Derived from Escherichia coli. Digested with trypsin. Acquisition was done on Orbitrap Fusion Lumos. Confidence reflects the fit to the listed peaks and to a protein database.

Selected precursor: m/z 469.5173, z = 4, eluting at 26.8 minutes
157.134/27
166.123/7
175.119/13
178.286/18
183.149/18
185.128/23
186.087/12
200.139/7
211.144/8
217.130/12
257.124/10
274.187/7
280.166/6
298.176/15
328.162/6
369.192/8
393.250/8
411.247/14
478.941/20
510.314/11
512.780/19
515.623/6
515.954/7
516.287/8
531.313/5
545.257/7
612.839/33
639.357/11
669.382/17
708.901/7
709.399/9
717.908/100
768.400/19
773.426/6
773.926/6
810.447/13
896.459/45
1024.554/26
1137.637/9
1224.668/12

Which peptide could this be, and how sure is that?
1) IAAGQPLSIKQEEVHVR, probability 0.99

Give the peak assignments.
717.908 -> y12++, 896.459 -> y7+, 612.839 -> y10++, 157.134 -> a2+, 1024.554 -> y8+, 185.128 -> b2+, 478.941 -> y12+++, 768.400 -> y6+, 512.780 -> y8++, 183.149 -> PL-CO internal, 669.382 -> y11++, 298.176 -> PLS internal, 411.247 -> y3+, 810.447 -> y14++, 175.119 -> y1+, 186.087 -> GQ internal, 1224.668 -> y10+, 510.314 -> y4+, 639.357 -> y5+, 257.124 -> AGQ internal, 709.399 -> y12-NH3++, 1137.637 -> y9+, 211.144 -> PL internal, 274.187 -> y2+, 708.901 -> y12-H2O++, 280.166 -> PLS-H2O internal, 773.926 -> y13-NH3++ isotope, 773.426 -> y13-NH3++, 328.162 -> AAGQ internal

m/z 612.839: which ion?
At m/z 612.839: y10++, corresponding to the last 10 residues (SIKQEEVHVR), charge 2+.

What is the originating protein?
Biotin carboxylase (accC, Q8X9B6), residues 315 to 331.

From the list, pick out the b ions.
b2.

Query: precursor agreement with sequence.
Calculation gives m/z 469.5166, hence an error of +1.4 ppm.